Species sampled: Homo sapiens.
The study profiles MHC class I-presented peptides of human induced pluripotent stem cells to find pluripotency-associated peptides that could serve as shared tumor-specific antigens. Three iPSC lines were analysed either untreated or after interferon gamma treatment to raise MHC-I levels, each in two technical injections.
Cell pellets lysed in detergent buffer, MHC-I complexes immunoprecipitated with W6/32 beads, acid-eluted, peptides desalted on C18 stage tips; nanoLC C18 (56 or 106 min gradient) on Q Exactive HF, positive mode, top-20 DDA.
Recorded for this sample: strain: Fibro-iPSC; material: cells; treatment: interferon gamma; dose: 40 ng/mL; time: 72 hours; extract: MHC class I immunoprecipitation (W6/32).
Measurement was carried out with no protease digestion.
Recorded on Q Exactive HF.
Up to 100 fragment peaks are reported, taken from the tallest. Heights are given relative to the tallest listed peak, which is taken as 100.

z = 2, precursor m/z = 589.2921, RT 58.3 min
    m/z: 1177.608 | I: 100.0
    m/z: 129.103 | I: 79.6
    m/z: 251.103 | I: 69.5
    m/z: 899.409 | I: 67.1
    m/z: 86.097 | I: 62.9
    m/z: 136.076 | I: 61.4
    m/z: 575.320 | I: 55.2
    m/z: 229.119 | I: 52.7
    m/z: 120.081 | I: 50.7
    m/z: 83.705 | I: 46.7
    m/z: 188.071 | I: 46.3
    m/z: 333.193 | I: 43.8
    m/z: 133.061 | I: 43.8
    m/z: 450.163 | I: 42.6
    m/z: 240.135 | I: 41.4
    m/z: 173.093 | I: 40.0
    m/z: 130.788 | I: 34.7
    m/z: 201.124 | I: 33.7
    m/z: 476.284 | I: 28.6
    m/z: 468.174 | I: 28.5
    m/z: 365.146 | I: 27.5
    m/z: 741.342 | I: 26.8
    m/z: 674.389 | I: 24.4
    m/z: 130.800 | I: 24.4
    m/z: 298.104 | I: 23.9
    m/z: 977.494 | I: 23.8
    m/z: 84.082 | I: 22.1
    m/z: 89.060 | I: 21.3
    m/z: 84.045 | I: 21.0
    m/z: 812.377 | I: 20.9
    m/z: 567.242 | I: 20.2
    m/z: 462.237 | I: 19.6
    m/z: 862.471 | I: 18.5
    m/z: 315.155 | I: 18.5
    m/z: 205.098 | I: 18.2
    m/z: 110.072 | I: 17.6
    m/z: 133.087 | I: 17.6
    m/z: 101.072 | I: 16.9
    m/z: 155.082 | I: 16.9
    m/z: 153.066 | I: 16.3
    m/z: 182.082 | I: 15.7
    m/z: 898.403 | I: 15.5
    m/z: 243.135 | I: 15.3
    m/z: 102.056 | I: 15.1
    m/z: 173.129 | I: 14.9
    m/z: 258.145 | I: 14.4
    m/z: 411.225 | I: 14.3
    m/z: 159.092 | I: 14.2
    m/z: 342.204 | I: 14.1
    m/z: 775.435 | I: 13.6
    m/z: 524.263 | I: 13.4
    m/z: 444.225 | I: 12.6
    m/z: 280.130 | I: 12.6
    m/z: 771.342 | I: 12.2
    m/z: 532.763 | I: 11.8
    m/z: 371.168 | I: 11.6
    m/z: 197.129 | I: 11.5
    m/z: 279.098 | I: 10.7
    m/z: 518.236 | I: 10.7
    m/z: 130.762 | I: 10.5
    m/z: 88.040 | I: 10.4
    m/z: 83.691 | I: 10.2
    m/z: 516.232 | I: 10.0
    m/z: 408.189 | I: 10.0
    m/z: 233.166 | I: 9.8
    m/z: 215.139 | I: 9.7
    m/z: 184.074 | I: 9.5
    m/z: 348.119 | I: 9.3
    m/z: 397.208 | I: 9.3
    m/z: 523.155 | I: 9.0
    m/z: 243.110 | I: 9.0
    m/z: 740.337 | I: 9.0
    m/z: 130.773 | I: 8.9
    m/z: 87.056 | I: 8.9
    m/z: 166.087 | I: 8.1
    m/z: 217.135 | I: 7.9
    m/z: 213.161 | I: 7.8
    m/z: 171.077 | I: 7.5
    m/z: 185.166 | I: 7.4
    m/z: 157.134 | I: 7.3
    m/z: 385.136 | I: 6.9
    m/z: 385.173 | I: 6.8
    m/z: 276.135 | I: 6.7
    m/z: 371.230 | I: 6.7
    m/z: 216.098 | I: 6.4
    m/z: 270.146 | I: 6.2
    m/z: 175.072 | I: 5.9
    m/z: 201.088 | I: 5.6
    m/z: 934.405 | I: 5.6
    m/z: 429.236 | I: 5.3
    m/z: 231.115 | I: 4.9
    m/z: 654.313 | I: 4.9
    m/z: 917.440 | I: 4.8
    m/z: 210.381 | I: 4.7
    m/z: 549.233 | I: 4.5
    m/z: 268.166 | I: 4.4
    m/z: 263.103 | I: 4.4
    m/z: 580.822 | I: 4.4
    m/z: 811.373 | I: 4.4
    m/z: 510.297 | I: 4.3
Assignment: EADSTVIEKW
Confidence: 99%
Molecular formula: C52H80N12O19
Explained intensity: 23%
Protein: Utrophin (UTRN, P46939)
Position in protein: 1022-1031
Taxon: Homo sapiens
Observed mass: 1176.570 Da
Order not fixed by the main ion series: E1-A2
Peaks accounted for:
y1 205.098
y2 333.193
y3 462.237
y4 575.320
y5 674.389
y6 775.435
y7 862.471
y8 977.494
b2 201.088
y3-H2O 444.225
b3-H2O 298.104
b4-H2O 385.136
a1 102.056
a2 173.093
imm(E-H2O) 84.045
imm(K-NH3) 84.082
imm(L/I) 86.097
imm(D) 88.040
imm(W) 159.092